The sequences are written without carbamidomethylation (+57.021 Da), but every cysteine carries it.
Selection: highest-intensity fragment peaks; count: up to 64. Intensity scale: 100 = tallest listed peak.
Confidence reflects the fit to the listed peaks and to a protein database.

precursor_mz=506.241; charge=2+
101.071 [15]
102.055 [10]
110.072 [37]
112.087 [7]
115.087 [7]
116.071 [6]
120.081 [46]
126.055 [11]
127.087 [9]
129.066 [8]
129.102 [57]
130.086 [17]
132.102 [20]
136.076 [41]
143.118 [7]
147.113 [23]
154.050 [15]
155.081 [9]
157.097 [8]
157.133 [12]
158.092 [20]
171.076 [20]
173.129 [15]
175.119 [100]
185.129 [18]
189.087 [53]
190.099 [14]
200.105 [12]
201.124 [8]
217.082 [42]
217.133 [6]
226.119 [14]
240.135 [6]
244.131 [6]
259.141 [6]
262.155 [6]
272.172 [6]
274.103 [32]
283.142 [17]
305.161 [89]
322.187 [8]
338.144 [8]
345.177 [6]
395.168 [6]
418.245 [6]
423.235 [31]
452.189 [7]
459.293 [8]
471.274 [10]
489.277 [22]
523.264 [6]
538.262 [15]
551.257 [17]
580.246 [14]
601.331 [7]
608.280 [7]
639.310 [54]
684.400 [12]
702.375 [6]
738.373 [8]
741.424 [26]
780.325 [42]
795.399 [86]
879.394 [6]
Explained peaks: [(175.119, "y1 +R"), (423.235, "y3 +FT"), (538.262, "y4 +D"), (639.310, "y5 +T"), (738.373, "y6 +V"), (795.399, "y7 +G"), (217.082, "b2 +SE"), (274.103, "b3 +G"), (158.092, "y1-17"), (259.141, "y2-17"), (189.087, "a2"), (102.055, "imm. E"), (112.087, "imm. R-17"), (120.081, "imm. F")]
Rank 1: SEGVTDFTR
Chance of being right: 99%
Alternative assignments: none close
Mods: none
Matched intensity: 40%
Bonds covered: 6 of 8
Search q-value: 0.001
Protein match: Uncharacterized protein (DPMN_173963, A0A9D4II46)
Order taken from the database: S1-E2, F7-T8

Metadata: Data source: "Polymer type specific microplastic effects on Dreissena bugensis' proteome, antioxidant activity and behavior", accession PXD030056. Species of origin: Dreissena rostriformis bugensis. Experimental condition: material: digestive gland. Cleavage enzyme: trypsin. Instrument = Q Exactive HF-X.